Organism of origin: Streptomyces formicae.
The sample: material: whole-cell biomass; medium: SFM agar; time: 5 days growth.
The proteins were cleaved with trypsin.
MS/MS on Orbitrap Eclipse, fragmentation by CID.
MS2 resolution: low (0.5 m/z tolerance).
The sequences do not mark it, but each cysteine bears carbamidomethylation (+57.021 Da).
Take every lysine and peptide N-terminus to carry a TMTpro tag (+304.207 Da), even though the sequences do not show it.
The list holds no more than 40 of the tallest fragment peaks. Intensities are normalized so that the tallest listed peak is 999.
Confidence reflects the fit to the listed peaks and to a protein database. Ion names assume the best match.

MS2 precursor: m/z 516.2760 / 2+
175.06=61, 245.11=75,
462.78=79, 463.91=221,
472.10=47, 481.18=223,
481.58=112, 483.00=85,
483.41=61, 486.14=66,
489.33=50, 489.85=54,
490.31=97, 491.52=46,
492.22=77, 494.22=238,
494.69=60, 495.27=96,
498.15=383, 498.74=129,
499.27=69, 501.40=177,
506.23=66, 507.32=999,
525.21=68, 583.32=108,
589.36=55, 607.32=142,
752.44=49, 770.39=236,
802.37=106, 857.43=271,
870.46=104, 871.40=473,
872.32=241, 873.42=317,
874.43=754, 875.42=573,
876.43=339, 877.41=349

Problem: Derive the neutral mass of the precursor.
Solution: 1030.537 Da. Working: subtract the proton mass 1.00728 from the m/z, then multiply by 2.

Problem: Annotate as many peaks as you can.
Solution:
* 175.06 = y1
* 245.11 = y2-17
* 506.23 = b3
* 507.32 = precursor-18^2+
* 589.36 = b4-18
* 607.32 = b4
* 752.44 = b5-18
* 770.39 = b5
* 857.43 = b6

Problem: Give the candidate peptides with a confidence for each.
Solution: {"GGSTYSR": 0.98}

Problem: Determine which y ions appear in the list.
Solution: y1.

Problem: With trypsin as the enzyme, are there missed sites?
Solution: Zero.